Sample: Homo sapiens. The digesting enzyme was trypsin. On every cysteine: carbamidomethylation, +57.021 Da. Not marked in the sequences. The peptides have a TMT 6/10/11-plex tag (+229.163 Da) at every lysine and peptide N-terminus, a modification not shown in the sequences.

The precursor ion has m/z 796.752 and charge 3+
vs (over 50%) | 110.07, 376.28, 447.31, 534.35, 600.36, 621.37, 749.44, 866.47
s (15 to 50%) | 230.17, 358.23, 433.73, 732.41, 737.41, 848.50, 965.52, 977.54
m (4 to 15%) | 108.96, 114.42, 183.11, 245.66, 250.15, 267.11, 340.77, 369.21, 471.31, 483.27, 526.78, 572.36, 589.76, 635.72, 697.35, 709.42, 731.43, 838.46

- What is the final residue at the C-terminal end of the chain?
  Lysine, i.e. K.

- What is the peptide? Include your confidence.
  QIEHEVSSSGQEVQSSAK (99%)

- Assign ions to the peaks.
  - y1, 376.28
- y2, 447.31
- y3, 534.35
- y4, 621.37
- y5, 749.44
- y6, 848.50
- y7, 977.54
- b1, 358.23
- b2, 471.31
- b3, 600.36
- b4, 737.41
- b4^2+, 369.21
- b5, 866.47
- b5^2+, 433.73
- b6, 965.52
- b6^2+, 483.27
- b7^2+, 526.78
- y5-H2O, 731.43
- y5-NH3, 732.41
- b11-H2O^2+, 697.35
- a3, 572.36
- a4, 709.42
- a5, 838.46
- EH internal, 267.11
- Imm-H, 110.07
- tag ion, 230.17

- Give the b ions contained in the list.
  b1, b2, b3, b4, b5, b6 and b7.